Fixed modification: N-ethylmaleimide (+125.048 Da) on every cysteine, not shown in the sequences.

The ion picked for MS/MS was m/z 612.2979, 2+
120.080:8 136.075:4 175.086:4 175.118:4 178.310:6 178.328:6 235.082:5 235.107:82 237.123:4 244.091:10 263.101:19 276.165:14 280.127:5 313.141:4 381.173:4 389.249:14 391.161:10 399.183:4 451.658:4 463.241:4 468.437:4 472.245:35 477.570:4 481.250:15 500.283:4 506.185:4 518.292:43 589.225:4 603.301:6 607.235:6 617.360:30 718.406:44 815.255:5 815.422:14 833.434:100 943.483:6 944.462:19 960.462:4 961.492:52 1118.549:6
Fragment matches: imm F 120.080, y_1 175.118, a_2 235.107, int(QD) 244.091, b_2 263.101, y_2 276.165, y_3 389.249, b_3 391.161, y_8-18(2+) 472.245, y_8(2+) 481.250, y_4-18 500.283, b_4 506.185, y_4 518.292, b_5-18 589.225, b_5 607.235, y_5 617.360, y_6 718.406, y_7-18 815.422, y_7 833.434, y_8-18 943.483, y_8-17 944.462, y_8 961.492
Leading candidate: DFQDTVEITR
Conf.: 0.99
Mods: none; Precursor error: -1.4 ppm; Explained intensity: 87%; Bond coverage: 8 of 9; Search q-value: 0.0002

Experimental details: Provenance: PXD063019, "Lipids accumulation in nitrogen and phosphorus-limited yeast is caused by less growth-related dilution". Species in the dataset: Yarrowia lipolytica and Rhodotorula toruloides. The sample: strain: IFO0880; material: cells; method: label-free data-dependent acquisition, Orbitrap Fusion Lumos. Protease: trypsin. Dissociation method: HCD.